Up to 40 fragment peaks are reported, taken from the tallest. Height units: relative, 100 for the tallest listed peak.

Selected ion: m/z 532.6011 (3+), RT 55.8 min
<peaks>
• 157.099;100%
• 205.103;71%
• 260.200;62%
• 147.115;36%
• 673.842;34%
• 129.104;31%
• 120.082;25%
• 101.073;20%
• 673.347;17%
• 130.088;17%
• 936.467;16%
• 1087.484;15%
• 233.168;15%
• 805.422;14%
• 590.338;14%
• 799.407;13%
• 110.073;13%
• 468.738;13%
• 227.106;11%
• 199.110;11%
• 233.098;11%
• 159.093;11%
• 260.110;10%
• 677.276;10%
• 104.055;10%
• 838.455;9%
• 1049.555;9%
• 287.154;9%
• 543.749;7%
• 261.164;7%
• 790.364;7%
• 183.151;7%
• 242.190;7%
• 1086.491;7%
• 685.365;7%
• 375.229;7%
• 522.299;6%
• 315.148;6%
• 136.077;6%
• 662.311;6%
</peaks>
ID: TMQWLHNYFDLK
Posterior probability: 99%
Modified residues: none
Molecular formula: C75H106N18O19S
Monoisotopic mass: 1594.7602 Da
Error: +13.3 ppm
Matched intensity: 66%
Order not fixed by the main ion series: T1-M2, Q3-W4
Marked peaks:
101.073,imm Q
104.055,imm M
110.073,imm H
120.082,imm F
129.104,y1-H2O
130.088,y1-NH3
136.077,imm Y
147.115,y1
159.093,imm W
205.103,a2
233.098,b2
242.190,y2-H2O
260.110,int(MQ)
260.200,y2
287.154,int(QW-CO)
315.148,int(QW)
375.229,y3
468.738,y7++
522.299,y4
673.347,y10-H2O++
673.842,y10-NH3++
685.365,y5
799.407,y6
936.467,y7
1049.555,y8

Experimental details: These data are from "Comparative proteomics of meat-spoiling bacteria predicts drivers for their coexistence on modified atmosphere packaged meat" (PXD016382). Sample conditions: material: bacterial cells; medium: meat simulation medium; time: exponential growth phase. Enzyme used for proteolysis: trypsin. Fragmentation was carried out by HCD, with Q Exactive HF-X as the instrument.